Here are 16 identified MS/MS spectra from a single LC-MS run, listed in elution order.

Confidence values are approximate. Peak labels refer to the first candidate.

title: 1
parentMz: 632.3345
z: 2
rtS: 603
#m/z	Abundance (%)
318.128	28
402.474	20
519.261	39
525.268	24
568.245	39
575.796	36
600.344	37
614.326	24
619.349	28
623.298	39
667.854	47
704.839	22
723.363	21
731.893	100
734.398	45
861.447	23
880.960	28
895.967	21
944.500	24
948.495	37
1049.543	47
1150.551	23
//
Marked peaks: y5 at 519.261, y7 +SK at 734.398, y9 +DV at 948.495, y10 +T at 1049.543, y10^2 at 525.268, y11^2 +T at 575.796, parent-CH4SO^2 at 600.344
Top candidate: ITTDVSKPM(+15.99)AGK (90%)
Mass error: +0.3 ppm; Order taken from the database: D4-V5, S6-K7, P8-K12

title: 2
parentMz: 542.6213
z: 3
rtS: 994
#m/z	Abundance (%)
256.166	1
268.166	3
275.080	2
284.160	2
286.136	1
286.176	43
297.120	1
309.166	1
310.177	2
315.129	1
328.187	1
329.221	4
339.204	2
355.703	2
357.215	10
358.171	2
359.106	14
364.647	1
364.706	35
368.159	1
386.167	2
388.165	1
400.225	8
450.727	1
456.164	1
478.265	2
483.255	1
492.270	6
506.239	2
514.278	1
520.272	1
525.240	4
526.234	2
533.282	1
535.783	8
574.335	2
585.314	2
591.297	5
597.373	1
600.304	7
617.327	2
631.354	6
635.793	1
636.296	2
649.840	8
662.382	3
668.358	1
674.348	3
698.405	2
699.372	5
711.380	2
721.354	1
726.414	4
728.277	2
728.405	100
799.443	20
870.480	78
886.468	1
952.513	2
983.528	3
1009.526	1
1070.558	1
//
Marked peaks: y4 at 478.265, y6 +AI at 662.382, y7 +H at 799.443, y7^2 at 400.225, y8 +S at 886.468, y9 +P at 983.528, y9^2 at 492.270, y10 +S at 1070.558, y10^2 at 535.783, y11^2 +E at 600.304, y12^2 +V at 649.840, y13^2 +V at 699.372, b3 +EVV at 328.187, y11-H2O^2 at 591.297, b3-H2O at 310.177
Top candidate: EVVVESPSHAITTTR (99%)
Mass error: +0.0 ppm; Order taken from the database: E1-V2, A10-I11, T12-R15
Further peaks fit a co-eluting peptide: TIAAPGSQLAR (2+), giving b3 at 286.176, b4 at 357.215, y5 at 574.335, y6 at 631.354, y7 at 728.405, y9 at 870.480

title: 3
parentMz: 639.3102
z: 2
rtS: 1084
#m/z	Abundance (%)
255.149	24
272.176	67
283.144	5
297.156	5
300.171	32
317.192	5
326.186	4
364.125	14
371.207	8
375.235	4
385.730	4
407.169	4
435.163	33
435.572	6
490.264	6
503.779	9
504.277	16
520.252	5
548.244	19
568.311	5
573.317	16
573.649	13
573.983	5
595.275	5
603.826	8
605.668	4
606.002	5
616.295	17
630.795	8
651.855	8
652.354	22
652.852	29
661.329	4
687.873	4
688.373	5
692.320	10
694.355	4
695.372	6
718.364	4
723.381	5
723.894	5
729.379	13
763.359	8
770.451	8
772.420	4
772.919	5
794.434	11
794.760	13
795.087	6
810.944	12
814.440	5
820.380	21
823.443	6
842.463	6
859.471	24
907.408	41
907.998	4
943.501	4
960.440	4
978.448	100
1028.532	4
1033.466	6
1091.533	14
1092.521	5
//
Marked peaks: y3 +TVR at 375.235, y4 +D at 490.264, y6 +SD at 692.320, y7 +A at 763.359, y8 +G at 820.380, y9 +S at 907.408, y10 +A at 978.448, y11 +L at 1091.533, b2 +WL at 300.171, b3 +A at 371.207, y10-H2O at 960.440, a2 at 272.176, parent-NH3^2 at 630.795
Top candidate: WLASGASDDTVR (99%)
Mass error: +0.8 ppm; Order taken from the database: S7-D8, T10-R12

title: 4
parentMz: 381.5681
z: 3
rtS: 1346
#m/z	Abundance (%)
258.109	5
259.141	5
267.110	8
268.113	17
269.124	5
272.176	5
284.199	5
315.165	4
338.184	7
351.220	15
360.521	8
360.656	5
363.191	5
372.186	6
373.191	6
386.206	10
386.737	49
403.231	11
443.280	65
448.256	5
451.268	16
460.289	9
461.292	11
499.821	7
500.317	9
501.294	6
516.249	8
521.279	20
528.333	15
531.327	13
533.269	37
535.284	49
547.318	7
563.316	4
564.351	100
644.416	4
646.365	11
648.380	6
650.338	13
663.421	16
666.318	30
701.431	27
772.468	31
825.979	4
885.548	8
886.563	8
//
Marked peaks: y3 +VER at 403.231, y4 +K at 531.327, y5 +L at 644.416, y6 +G at 701.431, y6^2 at 351.220, y7 +A at 772.468, y7^2 at 386.737, y8 +L at 885.548, y8^2 at 443.280, y9^2 +I at 499.821, y10^2 +G at 528.333, y3-NH3 at 386.206, GIL internal at 284.199
Top candidate: SGILAGLKVER (99%)
Mass error: +0.5 ppm; Order taken from the database: V9-R11

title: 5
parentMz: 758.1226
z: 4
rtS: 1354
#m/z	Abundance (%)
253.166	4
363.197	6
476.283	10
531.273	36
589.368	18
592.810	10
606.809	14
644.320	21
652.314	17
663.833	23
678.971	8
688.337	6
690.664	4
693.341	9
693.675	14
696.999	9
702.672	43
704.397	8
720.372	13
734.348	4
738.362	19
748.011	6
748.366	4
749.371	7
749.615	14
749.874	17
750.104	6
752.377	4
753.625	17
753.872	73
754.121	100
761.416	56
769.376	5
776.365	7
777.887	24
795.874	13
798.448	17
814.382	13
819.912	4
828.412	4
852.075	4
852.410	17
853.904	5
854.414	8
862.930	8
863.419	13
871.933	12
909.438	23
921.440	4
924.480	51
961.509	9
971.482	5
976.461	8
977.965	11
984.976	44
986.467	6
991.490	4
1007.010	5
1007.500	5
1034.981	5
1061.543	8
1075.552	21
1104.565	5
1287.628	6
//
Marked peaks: y3 +STR at 363.197, y4 +I at 476.283, y5 +I at 589.368, y6 +D at 704.397, y7 +G at 761.416, y8 +Y at 924.480, y9 +H at 1061.543, y9^2 at 531.273, y11 +PE at 1287.628, y11^2 at 644.320, y13^2 +TS at 738.362, y14^2 +D at 795.874, y15^2 +L at 852.410, y16^2 +N at 909.438, y17^2 +H at 977.965, y17^3 at 652.314, y18^2 +N at 1034.981, b8 at 798.448, b9 +Y at 961.509, b10 +N at 1075.552, b11^2 +H at 606.809, b12^2 +N at 663.833, b13^2 +L at 720.372, b14^2 +D at 777.887, b15^2 +T at 828.412, b16^2 +S at 871.933, b18^2 +PE at 984.976, b19^3 +H at 702.672, b22^3 +YGD at 814.382, b23^3 +I at 852.075, b2-NH3 at 253.166, b14-NH3^2 at 769.376, b16-H2O^2 at 862.930, b16-NH3^2 at 863.419, b18-NH3^2 at 976.461, parent-H2O^4 at 753.625, parent-NH3^4 at 753.872, parent-NH3^4 13C at 754.121
Top candidate: LREAGLSAYNHNLDTSPEHYGDIISTR (99%)
Mass error: -0.9 ppm; Order taken from the database: L1-A8, P17-E18, S25-R27

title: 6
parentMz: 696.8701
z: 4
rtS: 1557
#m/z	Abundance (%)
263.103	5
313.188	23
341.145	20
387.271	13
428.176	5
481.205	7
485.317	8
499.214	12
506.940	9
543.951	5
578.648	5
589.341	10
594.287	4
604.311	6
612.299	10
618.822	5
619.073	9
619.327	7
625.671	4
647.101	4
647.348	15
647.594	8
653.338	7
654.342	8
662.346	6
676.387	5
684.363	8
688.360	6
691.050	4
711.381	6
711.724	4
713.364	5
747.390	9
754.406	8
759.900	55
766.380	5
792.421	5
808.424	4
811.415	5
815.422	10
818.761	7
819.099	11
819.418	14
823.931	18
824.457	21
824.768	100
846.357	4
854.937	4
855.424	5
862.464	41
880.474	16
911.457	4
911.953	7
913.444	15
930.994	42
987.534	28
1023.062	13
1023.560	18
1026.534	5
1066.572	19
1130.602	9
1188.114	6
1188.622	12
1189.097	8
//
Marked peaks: y3 +LVR at 387.271, y9^2 at 589.341, y11^2 +ED at 711.381, y12^2 +P at 759.900, y12^3 at 506.940, y13^2 +Q at 823.931, y14^2 +L at 880.474, y15^2 +T at 930.994, y16^2 +I at 987.534, y17^2 +A at 1023.062, y18^2 +S at 1066.572, y19^2 +Q at 1130.602, y20^2 +D at 1188.114, y20^3 at 792.421, y21^3 +P at 824.768, y21^4 at 618.822, y22^3 +L at 862.464, y22^4 at 647.101, b3 +AQL at 313.188, b6 +PDQ at 653.338, y13-NH3^2 at 815.422, PDQ internal at 341.145, PDQS internal at 428.176, PDQSA internal at 499.214, PDQSAI internal at 612.299, y21^4 13C at 619.073, y21^4 13C2 at 619.327, y17^2 13C at 1023.560, y20^2 13C at 1188.622
Top candidate: AQLPDQSAITLQPEDKVRYEDLVR (99%)
Mass error: +2.1 ppm; Order taken from the database: A1-Q2, E14-D15, K16-D21, L22-R24

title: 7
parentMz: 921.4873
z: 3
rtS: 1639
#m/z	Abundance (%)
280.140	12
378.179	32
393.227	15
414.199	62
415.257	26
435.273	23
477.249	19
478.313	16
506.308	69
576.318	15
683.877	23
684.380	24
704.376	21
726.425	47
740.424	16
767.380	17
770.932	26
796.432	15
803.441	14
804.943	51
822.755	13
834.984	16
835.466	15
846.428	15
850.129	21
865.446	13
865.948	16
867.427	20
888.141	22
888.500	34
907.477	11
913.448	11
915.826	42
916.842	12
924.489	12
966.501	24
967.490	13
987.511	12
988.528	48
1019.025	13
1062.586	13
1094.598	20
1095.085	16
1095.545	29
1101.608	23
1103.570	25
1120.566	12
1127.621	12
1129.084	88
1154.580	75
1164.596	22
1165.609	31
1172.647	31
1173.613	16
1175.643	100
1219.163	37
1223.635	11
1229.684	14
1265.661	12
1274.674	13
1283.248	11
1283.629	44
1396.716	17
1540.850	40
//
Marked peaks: y7 at 726.425, y11 at 1154.580, y12 +E at 1283.629, y13 +L at 1396.716, y14^2 +H at 767.380, y16^2 +PV at 865.446, y18^2 +TT at 966.501, y21^2 +PLD at 1129.084, y22^2 +A at 1164.596, b4 at 435.273, b5 +A at 506.308, b12 at 1229.684, b13^2 +H at 683.877, b14^2 +L at 740.424, b15^2 +E at 804.943, b19^2 at 1019.025, y21-NH3^2 at 1120.566, a5 at 478.313, parent-NH3^3 at 915.826, AHA internal at 280.140, LAHA internal at 393.227, HLEP internal at 477.249, PVHLE internal at 576.318, b13^2 13C at 684.380, y16^2 13C at 865.948
Top candidate: LLAHAPLDTTPVHLEPESDPLAAAQR (90%)
Mass error: +0.1 ppm; Order taken from the database: L1-H4, P6-D8, P11-V12, P16-D19, P20-R26

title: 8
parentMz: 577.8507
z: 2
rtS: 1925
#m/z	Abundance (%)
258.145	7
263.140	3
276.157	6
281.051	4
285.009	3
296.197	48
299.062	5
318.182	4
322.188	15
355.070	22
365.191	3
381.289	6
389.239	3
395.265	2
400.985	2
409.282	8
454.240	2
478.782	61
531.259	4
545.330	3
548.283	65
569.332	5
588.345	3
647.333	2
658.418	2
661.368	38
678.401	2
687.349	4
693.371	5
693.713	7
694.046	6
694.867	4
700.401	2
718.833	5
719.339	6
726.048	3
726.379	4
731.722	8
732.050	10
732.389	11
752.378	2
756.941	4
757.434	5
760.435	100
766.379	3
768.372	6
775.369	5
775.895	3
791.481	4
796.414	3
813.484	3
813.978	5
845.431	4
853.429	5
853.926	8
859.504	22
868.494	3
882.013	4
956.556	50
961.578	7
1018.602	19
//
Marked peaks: y2 +FR at 322.188, y4 +PE at 548.283, y5 +I at 661.368, y6 +V at 760.435, y7 +V at 859.504, y8 +P at 956.556, y8^2 at 478.782, b3 +VVP at 296.197, b4 +V at 395.265, y4-NH3 at 531.259, parent-NH3^2 at 569.332, PVVI internal at 409.282
Top candidate: VVPVVIPEFR (99%)
Mass error: +0.8 ppm; Order taken from the database: P7-E8, F9-R10

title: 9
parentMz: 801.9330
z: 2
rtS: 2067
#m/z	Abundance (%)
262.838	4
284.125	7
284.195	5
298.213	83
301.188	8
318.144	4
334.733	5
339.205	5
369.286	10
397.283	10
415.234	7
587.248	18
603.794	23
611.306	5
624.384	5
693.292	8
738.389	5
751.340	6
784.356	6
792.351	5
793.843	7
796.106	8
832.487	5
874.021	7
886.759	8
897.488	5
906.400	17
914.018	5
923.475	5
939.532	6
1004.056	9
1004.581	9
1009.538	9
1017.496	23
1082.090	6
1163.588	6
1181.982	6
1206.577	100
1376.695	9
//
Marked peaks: y3 +PGK at 301.188, y4 +N at 415.234, y8 at 923.475, y11 +PGE at 1206.577, y11^2 at 603.794, y13 +AV at 1376.695, b3 +IIA at 298.213, b4 +V at 397.283, y6-H2O at 611.306, a4 at 369.286, PGE internal at 284.125, PGEFFD internal at 693.292
Top candidate: IIAVPGEFFDVNPGK (90%)
Mass error: +3.8 ppm; Order taken from the database: P5-E7, F8-V11, P13-K15

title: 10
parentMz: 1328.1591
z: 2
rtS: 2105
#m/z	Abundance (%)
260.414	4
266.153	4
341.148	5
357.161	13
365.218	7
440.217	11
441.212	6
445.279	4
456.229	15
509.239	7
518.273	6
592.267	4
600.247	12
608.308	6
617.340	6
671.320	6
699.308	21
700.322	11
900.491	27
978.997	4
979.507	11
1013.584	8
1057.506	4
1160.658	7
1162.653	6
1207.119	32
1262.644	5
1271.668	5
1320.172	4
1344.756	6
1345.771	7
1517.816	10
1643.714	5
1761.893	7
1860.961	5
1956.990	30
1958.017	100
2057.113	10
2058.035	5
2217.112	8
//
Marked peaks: y4 at 518.273, y5 +V at 617.340, y8 +PSV at 900.491, y9 +L at 1013.584, y10 +F at 1160.658, y12 +AL at 1344.756, y18 at 1956.990, y18^2 at 978.997, b3 +DQP at 341.148, b4 +V at 440.217, b5 +C(+57.02) at 600.247, b6 +V at 699.308, a6 at 671.320, PVC(+57.02) internal at 357.161, ALFL internal at 445.279, PVC(+57.02)V internal at 456.229
Top candidate: DQPVC(+57.02)VPVDEGDALFLPSVVHYAK (90%)
Mass error: -0.5 ppm; Order taken from the database: D1-P3, P7-D12, A13-L14, P17-V19, H21-K24

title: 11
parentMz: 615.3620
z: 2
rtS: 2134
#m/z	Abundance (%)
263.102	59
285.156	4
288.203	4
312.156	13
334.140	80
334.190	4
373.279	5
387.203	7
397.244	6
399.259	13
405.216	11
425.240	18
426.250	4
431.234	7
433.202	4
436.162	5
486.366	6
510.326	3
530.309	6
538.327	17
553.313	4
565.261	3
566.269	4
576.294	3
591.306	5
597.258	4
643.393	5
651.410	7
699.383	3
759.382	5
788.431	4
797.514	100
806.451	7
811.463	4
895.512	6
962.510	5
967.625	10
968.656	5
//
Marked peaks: y3 +ILK at 373.279, y4 +I at 486.366, y7 +PVD at 797.514, y7^2 at 399.259, y9 +AV at 967.625, b2 +FD at 263.102, b3 +A at 334.140, b4 +V at 433.202, a4 at 405.216, PVD internal at 312.156, PVDI internal at 425.240, PVDII internal at 538.327, PVDIIL internal at 651.410
Top candidate: FDAVPVDIILK (99%)
Mass error: +2.2 ppm; Order taken from the database: F1-D2, P5-D7, I9-K11

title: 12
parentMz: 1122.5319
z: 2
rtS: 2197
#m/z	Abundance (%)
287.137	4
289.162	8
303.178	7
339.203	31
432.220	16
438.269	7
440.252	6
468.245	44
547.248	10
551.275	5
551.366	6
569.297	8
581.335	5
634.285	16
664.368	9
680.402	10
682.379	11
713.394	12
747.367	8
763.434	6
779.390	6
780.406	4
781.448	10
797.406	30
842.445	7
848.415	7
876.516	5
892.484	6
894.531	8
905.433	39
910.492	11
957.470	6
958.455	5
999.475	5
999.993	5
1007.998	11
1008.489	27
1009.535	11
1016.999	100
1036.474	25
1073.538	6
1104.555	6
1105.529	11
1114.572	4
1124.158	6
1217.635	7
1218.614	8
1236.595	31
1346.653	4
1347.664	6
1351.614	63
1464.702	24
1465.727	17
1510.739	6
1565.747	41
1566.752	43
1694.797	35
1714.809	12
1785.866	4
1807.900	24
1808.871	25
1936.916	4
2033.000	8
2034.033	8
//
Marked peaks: y2 +NR at 289.162, y6 at 713.394, y7 +E at 842.445, y8 +D at 957.470, y9 +F at 1104.555, y10 +L at 1217.635, y11 +E at 1346.653, y13 +GY at 1566.752, y14-H2O^2 at 848.415, y11 13C at 1347.664
Top candidate: MISQAFGYELFDEPVIDNR (90%)
Mass error: -3.4 ppm; Order taken from the database: M1-F6, G7-Y8, P14-D17, N18-R19

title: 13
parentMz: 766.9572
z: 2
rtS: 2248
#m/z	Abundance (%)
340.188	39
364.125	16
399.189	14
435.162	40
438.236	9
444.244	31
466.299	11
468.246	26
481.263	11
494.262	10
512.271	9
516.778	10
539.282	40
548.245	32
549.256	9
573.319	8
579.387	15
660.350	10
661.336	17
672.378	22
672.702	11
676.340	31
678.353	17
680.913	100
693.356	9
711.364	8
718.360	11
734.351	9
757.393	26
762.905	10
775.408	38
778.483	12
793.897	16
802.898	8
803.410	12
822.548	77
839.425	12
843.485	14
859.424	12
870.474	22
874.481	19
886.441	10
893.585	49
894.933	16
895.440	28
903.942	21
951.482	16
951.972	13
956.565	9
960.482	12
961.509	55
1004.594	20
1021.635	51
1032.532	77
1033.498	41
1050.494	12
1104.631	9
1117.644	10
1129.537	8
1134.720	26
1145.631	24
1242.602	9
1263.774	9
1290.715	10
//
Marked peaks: y8 at 822.548, y9 +A at 893.585, y10 +Q at 1021.635, y11 +I at 1134.720, y12 +E at 1263.774, y13^2 +P at 680.913, b4 at 399.189, b5 +I at 512.271, b7 +QA at 711.364, b5-H2O at 494.262, b7-H2O at 693.356, PEI internal at 340.188, PLAAL internal at 466.299, PEIQ internal at 468.246, PLAALL internal at 579.387
Top candidate: ATPEIQAPLAALLPK (90%)
Mass error: +1.6 ppm; Order taken from the database: A1-T2, P8-K15
Further peaks fit a co-eluting peptide: QHDALLGAEDPKLSEMALLASVVHTYQK (4+), giving y3 at 438.236, y4 at 539.282, y5 at 676.340, b6 at 678.353, y6 at 775.408, y7 at 874.481, y8 at 961.509, y10 at 1145.631

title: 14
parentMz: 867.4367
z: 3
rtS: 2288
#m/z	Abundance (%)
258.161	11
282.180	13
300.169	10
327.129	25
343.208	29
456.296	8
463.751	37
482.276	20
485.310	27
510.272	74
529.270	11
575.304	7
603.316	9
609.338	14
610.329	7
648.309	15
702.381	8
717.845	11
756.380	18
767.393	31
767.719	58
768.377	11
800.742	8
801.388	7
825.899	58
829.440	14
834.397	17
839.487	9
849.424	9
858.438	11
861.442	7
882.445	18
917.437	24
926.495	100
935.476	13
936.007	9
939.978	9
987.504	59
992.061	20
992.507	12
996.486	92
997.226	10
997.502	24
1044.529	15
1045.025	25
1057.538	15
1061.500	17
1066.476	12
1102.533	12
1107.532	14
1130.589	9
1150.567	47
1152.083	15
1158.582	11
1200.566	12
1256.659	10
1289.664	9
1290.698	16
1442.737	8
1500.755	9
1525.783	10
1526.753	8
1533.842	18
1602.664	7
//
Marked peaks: y4 at 485.310, y7 +SEQ at 829.440, y8 +P at 926.495, y8^2 at 463.751, y9 +M at 1057.538, y9^2 at 529.270, y10 +T at 1158.582, y17^2 at 996.486, b4 at 510.272, b5 +V at 609.338, b11 at 1256.659, b12 +W at 1442.737, b9-NH3 at 997.502, b13-NH3 at 1526.753, a4 at 482.276, parent-H2O^3 at 861.442, PGNHEL internal at 648.309
Top candidate: (-17.03)-QVIWVPGNHELWTMPSEQPQLK (90%)
Mass error: -0.4 ppm; Order taken from the database: Q1-W4, P6-L11, S16-Q18, P19-K22

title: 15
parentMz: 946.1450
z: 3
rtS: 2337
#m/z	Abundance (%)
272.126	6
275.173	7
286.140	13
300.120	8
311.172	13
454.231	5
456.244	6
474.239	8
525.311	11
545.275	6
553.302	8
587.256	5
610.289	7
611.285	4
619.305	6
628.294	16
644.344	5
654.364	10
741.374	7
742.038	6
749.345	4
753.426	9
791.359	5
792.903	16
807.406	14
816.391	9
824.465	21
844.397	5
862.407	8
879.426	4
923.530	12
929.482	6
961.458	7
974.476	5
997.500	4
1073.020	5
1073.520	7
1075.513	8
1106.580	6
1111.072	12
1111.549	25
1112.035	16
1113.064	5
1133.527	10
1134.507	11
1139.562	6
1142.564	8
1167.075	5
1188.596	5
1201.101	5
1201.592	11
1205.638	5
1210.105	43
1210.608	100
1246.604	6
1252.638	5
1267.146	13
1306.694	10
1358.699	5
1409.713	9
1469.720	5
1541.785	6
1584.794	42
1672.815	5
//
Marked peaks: y9 at 1075.513, y10 +L at 1188.596, y12 +GL at 1358.699, y14 +PE at 1584.794, y14^2 at 792.903, y21^2 at 1142.564, b5 at 454.231, b6 +V at 553.302, b12 at 1139.562, b13 +I at 1252.638, y13-H2O at 1469.720
Top candidate: ADGPLVAVNC(+57.02)AAIPEGLLESELFGHEK (90%)
Mass error: +0.7 ppm; Order taken from the database: A1-L5, A7-A12, P14-E15, G16-L17, E19-K27
Further peaks fit a co-eluting peptide: TSEPNVYAVGDIIPTPMLAHMASAEC(+57.02)VVAVEHIAGK (4+), giving y3 at 275.173, b6 at 628.294, y6 at 654.364, y7 at 753.426, b7 at 791.359, y8 at 824.465, y9 at 923.530, b12 at 1246.604

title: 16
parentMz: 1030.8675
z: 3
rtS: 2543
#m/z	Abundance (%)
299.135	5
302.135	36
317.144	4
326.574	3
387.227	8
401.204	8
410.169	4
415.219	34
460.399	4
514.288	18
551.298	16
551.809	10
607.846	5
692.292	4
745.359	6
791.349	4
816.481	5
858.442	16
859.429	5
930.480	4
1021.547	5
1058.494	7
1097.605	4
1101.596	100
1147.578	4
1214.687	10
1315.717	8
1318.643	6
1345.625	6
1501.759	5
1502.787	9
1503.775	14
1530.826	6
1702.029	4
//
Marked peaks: y8 at 816.481, y11 +PGM at 1101.596, y11^2 at 551.298, y12 +L at 1214.687, y12^2 at 607.846, y13 +T at 1315.717, y15 +TN at 1530.826, b3 +SDV at 302.135, b4 +I at 415.219, b5 +V at 514.288, b11 at 1058.494, b13 +FL at 1318.643, y9-NH3 at 930.480, a4 at 387.227, TNT-H2O internal at 299.135, TNT internal at 317.144
Top candidate: SDVIVTDGGDVFLLETNTLPGMTASSLLPK (90%)
Mass error: -1.2 ppm; Order taken from the database: S1-V3, T6-V11, F12-L13, L14-E15, T16-N17, P20-M22, T23-K30

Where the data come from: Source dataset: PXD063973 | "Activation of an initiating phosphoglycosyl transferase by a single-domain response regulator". The sample originates from Myxococcus xanthus DK 1622. Sample conditions: strain: DK1622 background; material: cells. The proteins underwent trypsin digestion. Instrument: Orbitrap Exploris 480; fragmentation: HCD.